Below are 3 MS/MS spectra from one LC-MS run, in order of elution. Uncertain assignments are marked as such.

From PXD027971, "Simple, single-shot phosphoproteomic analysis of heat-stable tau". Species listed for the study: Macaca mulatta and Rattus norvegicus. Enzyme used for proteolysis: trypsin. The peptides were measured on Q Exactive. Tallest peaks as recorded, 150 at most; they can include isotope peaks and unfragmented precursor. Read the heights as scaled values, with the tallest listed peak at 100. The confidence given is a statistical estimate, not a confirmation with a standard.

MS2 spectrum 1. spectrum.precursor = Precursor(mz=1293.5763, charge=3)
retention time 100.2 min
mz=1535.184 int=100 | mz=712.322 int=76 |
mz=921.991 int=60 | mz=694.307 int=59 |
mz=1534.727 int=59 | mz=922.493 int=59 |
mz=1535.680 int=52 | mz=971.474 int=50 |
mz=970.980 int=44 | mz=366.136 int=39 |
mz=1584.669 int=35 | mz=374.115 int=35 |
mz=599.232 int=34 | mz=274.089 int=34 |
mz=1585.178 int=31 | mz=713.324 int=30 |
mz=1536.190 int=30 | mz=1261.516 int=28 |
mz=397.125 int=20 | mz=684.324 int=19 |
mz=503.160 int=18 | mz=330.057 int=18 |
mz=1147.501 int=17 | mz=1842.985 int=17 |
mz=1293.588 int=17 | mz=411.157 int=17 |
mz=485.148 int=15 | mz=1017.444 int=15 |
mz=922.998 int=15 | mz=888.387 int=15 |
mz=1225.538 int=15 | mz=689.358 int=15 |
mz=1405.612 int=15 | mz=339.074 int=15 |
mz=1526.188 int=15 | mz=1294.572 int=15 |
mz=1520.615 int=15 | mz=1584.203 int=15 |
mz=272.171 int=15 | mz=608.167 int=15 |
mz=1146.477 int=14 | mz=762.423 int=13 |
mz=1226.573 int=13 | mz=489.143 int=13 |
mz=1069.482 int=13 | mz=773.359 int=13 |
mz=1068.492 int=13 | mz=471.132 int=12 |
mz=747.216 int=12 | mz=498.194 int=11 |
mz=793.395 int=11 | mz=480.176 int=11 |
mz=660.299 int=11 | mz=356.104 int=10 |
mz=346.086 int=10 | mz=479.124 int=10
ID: unassigned

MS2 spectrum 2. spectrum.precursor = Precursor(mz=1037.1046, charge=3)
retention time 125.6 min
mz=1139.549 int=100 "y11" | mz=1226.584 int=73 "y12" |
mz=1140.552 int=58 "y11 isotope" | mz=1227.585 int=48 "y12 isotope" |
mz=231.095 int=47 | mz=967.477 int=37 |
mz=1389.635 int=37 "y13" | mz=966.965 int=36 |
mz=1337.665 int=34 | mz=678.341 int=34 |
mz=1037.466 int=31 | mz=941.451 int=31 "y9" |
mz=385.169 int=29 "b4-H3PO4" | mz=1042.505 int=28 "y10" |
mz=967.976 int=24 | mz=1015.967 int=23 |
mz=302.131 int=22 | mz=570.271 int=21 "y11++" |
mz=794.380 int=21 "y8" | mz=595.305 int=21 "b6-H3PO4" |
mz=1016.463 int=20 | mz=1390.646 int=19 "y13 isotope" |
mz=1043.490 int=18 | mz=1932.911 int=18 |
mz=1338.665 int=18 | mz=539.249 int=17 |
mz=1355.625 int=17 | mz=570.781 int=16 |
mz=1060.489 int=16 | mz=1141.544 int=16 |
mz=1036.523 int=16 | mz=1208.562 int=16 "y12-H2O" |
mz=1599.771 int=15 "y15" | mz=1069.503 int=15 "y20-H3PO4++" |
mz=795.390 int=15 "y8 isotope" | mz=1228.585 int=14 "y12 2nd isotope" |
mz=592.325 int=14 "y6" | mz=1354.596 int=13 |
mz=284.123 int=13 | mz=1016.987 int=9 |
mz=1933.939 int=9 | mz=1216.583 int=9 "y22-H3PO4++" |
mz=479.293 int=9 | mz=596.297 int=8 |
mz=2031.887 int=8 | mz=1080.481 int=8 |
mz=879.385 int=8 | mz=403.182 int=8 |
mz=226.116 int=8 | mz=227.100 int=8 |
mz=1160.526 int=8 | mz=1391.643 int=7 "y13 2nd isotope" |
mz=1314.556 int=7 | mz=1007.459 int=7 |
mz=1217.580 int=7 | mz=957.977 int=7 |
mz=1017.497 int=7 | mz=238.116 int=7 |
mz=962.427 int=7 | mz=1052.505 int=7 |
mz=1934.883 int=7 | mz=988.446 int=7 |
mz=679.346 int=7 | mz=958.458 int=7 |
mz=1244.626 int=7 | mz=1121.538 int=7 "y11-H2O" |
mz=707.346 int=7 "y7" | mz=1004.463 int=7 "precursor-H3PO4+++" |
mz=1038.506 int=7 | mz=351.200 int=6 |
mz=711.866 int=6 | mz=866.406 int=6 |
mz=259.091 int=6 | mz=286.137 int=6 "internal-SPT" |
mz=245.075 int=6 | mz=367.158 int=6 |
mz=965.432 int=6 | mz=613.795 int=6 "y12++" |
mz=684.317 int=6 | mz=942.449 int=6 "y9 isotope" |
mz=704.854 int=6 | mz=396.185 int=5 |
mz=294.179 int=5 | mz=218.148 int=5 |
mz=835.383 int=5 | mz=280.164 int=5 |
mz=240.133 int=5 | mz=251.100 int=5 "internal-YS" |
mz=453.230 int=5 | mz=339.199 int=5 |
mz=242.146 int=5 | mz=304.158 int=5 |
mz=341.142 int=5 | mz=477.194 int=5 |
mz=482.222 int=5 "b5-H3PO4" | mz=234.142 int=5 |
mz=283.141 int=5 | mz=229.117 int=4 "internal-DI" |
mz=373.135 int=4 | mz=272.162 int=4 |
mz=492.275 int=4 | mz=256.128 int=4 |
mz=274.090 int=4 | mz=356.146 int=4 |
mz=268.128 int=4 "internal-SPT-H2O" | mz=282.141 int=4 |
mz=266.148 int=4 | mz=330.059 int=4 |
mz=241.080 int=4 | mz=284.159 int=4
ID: SDIS(+79.97)PLT(+79.97)PRESS(+79.97)PLYSPTFSDSTSAVK (tentative); or SDIS(+79.97)PLT(+79.97)PRES(+79.97)SPLYSPTFSDSTSAVK (speculative); or S(+79.97)DISPLT(+79.97)PRESS(+79.97)PLYSPTFSDSTSAVK (speculative); or SDIS(+79.97)PLTPRES(+79.97)S(+79.97)PLYSPTFSDSTSAVK (speculative)
Positional isomers that this scan does not fully resolve.

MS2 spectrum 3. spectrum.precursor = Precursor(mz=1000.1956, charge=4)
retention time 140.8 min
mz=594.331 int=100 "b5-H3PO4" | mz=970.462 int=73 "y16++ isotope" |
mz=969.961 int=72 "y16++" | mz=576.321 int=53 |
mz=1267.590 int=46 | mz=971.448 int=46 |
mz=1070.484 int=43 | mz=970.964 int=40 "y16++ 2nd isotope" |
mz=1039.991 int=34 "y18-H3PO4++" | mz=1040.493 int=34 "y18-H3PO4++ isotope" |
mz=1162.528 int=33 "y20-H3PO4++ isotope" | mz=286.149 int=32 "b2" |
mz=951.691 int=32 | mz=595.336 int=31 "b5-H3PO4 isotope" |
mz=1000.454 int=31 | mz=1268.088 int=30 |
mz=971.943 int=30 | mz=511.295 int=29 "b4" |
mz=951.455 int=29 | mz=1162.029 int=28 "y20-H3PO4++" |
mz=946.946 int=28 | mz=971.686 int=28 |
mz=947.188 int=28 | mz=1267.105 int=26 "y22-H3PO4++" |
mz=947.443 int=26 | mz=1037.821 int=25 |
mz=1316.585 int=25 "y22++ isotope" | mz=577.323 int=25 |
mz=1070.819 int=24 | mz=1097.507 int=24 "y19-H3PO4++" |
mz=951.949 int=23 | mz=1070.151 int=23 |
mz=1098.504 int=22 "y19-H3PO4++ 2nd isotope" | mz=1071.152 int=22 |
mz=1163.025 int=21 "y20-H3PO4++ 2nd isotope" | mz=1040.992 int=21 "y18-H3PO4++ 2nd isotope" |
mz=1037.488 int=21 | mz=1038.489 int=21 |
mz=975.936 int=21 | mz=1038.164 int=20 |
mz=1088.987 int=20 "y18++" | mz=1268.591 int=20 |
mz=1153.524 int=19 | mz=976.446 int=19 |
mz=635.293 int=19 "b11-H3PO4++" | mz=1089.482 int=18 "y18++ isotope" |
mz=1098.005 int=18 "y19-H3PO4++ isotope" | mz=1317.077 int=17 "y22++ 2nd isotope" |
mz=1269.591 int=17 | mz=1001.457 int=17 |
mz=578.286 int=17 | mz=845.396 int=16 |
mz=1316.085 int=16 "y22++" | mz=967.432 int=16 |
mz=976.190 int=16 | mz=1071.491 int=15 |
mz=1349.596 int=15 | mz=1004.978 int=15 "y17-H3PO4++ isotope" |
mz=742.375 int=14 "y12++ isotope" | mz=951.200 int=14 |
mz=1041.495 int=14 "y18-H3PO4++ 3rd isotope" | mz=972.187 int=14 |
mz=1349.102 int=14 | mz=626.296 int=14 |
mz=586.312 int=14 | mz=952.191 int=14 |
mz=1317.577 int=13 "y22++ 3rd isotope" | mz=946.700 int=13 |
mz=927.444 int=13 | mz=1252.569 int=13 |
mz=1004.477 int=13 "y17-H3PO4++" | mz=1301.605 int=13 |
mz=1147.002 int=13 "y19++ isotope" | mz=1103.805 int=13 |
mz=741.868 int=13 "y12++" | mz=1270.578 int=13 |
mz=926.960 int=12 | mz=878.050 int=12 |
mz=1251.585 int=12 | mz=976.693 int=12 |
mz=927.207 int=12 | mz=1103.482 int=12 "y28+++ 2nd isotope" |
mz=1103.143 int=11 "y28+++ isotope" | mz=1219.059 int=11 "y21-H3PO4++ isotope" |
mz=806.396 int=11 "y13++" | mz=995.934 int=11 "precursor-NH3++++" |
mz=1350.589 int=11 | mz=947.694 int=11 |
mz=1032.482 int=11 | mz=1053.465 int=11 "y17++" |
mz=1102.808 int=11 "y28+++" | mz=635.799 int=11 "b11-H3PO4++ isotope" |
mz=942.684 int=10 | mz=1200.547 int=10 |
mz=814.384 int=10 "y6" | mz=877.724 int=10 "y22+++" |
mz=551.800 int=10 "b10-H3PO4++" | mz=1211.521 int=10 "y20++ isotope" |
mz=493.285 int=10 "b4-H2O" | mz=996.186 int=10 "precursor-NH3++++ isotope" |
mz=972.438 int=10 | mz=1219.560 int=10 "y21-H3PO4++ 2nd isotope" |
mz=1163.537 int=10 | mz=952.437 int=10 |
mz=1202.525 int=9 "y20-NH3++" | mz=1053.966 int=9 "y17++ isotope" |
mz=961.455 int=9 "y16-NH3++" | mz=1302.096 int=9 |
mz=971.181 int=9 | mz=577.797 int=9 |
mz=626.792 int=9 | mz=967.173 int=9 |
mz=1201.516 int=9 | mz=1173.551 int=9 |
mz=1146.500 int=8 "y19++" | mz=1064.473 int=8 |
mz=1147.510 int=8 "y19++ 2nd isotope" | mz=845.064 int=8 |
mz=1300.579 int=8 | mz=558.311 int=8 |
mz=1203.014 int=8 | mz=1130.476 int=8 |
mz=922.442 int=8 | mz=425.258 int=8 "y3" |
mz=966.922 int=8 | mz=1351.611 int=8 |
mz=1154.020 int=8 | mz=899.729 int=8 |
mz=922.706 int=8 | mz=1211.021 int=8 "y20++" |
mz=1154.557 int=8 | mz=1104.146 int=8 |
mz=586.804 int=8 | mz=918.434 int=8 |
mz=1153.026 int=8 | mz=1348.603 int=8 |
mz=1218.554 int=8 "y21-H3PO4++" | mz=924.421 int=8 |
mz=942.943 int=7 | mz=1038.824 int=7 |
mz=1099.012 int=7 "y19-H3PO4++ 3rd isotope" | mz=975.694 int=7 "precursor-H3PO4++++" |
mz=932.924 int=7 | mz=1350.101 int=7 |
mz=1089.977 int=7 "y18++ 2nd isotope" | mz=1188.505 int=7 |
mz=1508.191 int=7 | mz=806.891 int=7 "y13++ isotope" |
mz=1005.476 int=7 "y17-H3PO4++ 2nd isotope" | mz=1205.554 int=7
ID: ERPKT(+79.97)PPSNLS(+79.97)PIEDAS(+79.97)PTEELRQAAEMEELHR (fair); or ERPKTPPS(+79.97)NLS(+79.97)PIEDAS(+79.97)PTEELRQAAEMEELHR (speculative)
Positional isomers that this scan does not fully resolve.